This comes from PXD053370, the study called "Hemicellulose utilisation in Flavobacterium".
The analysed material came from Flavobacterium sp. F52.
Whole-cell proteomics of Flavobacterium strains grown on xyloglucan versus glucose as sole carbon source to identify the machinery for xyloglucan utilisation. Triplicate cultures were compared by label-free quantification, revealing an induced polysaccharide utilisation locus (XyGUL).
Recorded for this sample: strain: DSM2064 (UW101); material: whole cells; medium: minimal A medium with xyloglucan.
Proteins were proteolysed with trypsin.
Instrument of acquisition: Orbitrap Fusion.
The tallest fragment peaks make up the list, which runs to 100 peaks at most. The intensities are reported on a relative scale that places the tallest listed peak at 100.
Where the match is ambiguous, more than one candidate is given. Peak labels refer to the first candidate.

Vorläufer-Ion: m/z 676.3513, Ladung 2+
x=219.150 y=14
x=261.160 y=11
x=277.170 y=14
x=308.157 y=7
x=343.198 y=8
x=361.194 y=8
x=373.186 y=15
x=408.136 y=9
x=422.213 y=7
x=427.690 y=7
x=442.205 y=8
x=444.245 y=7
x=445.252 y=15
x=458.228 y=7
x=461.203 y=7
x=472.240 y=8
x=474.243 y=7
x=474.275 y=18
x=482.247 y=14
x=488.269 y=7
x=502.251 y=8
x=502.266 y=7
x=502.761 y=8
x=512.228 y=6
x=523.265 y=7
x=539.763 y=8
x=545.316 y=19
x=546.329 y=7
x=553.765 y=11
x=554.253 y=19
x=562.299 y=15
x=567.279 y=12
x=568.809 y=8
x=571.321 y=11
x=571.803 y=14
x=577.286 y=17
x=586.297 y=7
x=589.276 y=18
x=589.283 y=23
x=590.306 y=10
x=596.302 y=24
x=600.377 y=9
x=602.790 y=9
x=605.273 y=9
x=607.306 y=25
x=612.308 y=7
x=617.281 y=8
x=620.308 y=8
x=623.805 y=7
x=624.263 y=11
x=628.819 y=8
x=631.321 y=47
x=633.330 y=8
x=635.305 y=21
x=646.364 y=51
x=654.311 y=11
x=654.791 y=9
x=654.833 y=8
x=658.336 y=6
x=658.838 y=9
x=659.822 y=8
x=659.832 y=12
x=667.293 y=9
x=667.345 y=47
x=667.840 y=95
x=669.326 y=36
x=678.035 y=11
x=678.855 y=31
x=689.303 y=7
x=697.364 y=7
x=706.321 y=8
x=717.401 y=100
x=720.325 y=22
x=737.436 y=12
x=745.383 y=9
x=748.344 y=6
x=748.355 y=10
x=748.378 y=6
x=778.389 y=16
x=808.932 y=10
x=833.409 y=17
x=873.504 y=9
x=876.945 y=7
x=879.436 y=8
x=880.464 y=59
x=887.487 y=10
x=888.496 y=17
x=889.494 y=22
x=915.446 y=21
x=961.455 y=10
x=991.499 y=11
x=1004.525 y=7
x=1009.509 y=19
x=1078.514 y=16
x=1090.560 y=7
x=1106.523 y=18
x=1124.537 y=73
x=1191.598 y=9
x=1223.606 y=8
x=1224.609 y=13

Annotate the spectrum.
| m/z | ion |
|---|---|
| 361.194 | y2 +WR |
| 474.275 | y3 +L |
| 545.316 | y4 +A |
| 646.364 | y5 +T |
| 717.401 | y6 +A |
| 880.464 | y7 +Y |
| 1009.509 | y8 +E |
| 1124.537 | y9 +D |
| 1223.606 | y10 +V |
| 612.308 | y10(2+) |
| 343.198 | b3 +KVD |
| 472.240 | b4 +E |
| 635.305 | b5 +Y |
| 991.499 | b9 |
| 1106.523 | y9-18 |
| 553.765 | y9-18(2+) |
| 554.253 | y9-17(2+) |
| 617.281 | b5-18 |
| 689.303 | b6-17 |
| 444.245 | a4 |
| 607.306 | a5 |
| 667.345 | parent-18(2+) |
| 667.840 | parent-17(2+) |
| 408.136 | int. DEY |

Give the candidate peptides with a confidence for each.
- KVDEYATALWR (confidence 0.99)